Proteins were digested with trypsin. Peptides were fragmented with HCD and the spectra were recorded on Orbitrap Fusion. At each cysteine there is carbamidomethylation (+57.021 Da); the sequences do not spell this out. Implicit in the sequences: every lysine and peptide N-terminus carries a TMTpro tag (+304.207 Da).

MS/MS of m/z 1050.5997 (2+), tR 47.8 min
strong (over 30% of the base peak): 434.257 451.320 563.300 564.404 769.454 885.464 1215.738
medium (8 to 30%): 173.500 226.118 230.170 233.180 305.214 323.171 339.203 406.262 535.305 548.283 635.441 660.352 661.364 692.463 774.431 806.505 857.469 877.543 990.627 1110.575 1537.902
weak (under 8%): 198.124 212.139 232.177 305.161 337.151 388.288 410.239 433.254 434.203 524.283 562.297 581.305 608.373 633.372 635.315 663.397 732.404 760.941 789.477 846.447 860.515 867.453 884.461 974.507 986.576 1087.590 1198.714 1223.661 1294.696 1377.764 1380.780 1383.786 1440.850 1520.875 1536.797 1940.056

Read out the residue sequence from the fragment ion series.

At charge 2+, a precursor m/z of 1050.5997 gives a neutral mass of 2099.185 Da.

The y series goes from the C-terminus, and its starting value is water plus a proton (19.018):
y1 451.320: +432.302 = K(+304.21)
y2 564.404: +113.084 = L/I
y3 635.441: +71.037 = A
y4 692.463: +57.022 = G
y5 806.505: +114.042 = N
y6 877.543: +71.038 = A
y7 990.627: +113.084 = L/I
y9 1215.738: +225.111 = a gap that could be P + Q
y11 1440.850: +225.112 = a gap that could be P + Q
y12 1537.902: +97.052 = P
Last y ion to MH+: 562.29 = maybe E + E, after taking off the terminal +304.21

Reading from the N-terminal end, the b series starts at a proton (1.007):
b1 434.257: +433.250 = E with the terminal +304.21
b2 563.300: +129.043 = E
b3 660.352: +97.052 = P
b5 885.464: +225.112 = a gap that could be P + Q
b7 1110.575: +225.111 = a gap that could be P + Q
b8 1223.661: +113.086 = L/I
b9 1294.696: +71.035 = A
b 1536.797: +242.101 = a gap that could be N + Q
The gap from the last b ion to the whole peptide (MH+, less water) is 545.38, which corresponds to a gap that could be K(+304.21) + L/I

That gives EEP<225.112><225.111>LANGALK; these steps do not settle the rest. Mass does not tell L from I, so L stands for either.

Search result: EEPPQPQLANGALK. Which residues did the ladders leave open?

PQ accounts for the 225.112 gap (calc. 225.111).
PQ accounts for the 225.111 gap (calc. 225.111).
Whole peptide: calculated 2099.187 Da, measured 2099.185.

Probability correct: 99%
Annotated peaks: y1+ at 451.32, y2+ at 564.40, y3+ at 635.44, y4+ at 692.46, y5+ at 806.51, y6+ at 877.54, y7+ at 990.63, y9+ at 1215.74, y9++ at 608.37, y11+ at 1440.85, y12+ at 1537.90, y12++ at 769.45, b1+ at 434.26, b2+ at 563.30, b3+ at 660.35, b5+ at 885.46, b7+ at 1110.58, b8+ at 1223.66, b9+ at 1294.70, b12+ at 1536.80, y5-NH3+ at 789.48, y6-NH3+ at 860.52, y9-NH3+ at 1198.71, y12-NH3+ at 1520.88, y12-NH3++ at 760.94, b5-H2O+ at 867.45, a1+ at 406.26, a2+ at 535.31, a5+ at 857.47, int. PQ-CO at 198.12, int. PQ at 226.12, int. PPQ at 323.17, int. PQL at 339.20, int. PQLA at 410.24, int. PQLAN at 524.28, int. PPQPQ at 548.28, int. PQLANG at 581.31, int. PPQPQL at 661.36, tag ion at 305.21